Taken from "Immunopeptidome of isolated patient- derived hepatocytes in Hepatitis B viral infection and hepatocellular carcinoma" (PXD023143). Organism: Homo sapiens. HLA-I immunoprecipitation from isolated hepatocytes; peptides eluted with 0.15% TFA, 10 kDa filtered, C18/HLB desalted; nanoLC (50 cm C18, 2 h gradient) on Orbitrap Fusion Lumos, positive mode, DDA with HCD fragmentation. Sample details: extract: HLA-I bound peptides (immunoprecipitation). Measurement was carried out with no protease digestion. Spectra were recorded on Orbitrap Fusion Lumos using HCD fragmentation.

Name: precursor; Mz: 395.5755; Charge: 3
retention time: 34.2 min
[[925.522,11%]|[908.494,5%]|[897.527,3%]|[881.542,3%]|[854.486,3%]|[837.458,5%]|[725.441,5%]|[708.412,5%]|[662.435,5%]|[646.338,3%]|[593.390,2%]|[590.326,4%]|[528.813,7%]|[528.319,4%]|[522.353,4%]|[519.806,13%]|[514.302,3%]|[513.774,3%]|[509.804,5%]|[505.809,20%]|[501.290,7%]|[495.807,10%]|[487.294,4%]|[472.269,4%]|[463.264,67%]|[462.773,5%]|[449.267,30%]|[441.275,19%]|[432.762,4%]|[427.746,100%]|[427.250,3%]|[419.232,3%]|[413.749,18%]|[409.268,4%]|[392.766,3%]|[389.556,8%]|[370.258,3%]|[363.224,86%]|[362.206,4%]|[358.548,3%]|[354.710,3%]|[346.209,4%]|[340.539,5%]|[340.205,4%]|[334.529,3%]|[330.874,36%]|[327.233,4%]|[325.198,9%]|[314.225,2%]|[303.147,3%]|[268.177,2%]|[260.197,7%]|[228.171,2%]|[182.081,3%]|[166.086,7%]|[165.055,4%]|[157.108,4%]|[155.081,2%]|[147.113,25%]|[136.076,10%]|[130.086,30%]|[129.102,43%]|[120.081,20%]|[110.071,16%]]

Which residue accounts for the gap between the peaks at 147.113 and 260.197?
Delta = 113.084; match: leucine or isoleucine (L/I) (residue mass 113.084).

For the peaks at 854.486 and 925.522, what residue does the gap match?
The difference is 71.036, which corresponds to alanine (A), residue mass 71.037.

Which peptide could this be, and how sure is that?
RRILADEALK, probability 99%

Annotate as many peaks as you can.
129.102 is y1-H2O | 130.086 is y1-NH3 | 147.113 is y1 | 157.108 is b2^2 | 260.197 is y2 | 354.710 is b6-NH3^2 | 363.224 is b6^2 | 409.268 is b3-NH3 | 419.232 is b7-NH3^2 | 427.746 is b7^2 | 463.264 is b8^2 | 519.806 is b9^2 | 522.353 is b4-NH3 | 593.390 is b5-NH3 | 646.338 is y6 | 708.412 is b6-NH3 | 725.441 is b6 | 837.458 is b7-NH3 | 854.486 is b7 | 897.527 is a8 | 908.494 is b8-NH3 | 925.522 is b8